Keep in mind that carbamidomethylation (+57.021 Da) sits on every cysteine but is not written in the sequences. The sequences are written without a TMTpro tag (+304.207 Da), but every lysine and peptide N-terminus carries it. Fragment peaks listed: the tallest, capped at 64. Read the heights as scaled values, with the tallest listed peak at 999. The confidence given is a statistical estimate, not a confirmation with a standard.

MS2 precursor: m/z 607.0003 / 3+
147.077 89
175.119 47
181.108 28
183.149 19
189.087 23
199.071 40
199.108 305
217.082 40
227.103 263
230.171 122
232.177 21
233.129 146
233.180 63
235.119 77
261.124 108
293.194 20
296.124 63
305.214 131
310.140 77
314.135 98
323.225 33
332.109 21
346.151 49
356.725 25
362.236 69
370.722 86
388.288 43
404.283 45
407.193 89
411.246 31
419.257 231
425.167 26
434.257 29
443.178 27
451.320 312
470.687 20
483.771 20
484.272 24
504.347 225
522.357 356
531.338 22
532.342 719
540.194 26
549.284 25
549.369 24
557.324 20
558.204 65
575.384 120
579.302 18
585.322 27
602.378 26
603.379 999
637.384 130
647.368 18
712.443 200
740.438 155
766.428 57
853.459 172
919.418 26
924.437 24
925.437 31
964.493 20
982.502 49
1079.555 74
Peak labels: 451.320 is y1 +K, 522.357 is y2 +A, 637.384 is y3 +D, 766.428 is y4 +E, 853.459 is y5 +S, 982.502 is y6 +E, 1079.555 is y7 +P, 362.236 is b1 +G, 419.257 is b2 +G, 532.342 is b3 +L, 603.379 is b4 +A, 740.438 is b5 +H, 370.722 is b5^2, 483.771 is b7^2 +PE, 964.493 is y6-H2O, 504.347 is a3, 575.384 is a4, 712.443 is a5, 189.087 is int ES-CO, 199.071 is int ES-H2O, 199.108 is int PE-CO, 217.082 is int ES, 227.103 is int PE, 235.119 is int HP, 296.124 is int PES-H2O, 314.135 is int PES, 332.109 is int SED, 443.178 is int PESE, 558.204 is int PESED, 305.214 is intact tag, 484.272 is b7^2 iso1
Sequence: GGLAHPESEDAK 99%
Mods: only the fixed ones | Chemical formula: C66[13C]14H129N17[15N]4O26 | Intensity explained: 79% | Cleavages seen: 11 of 11 | Precursor neutral mass: 1817.979 Da | Residues whose order the peaks leave open: none

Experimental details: Taxonomy: Rattus norvegicus. Conditions of this sample: material: whole brain. The sample was digested using trypsin. Setup: Orbitrap Fusion, HCD.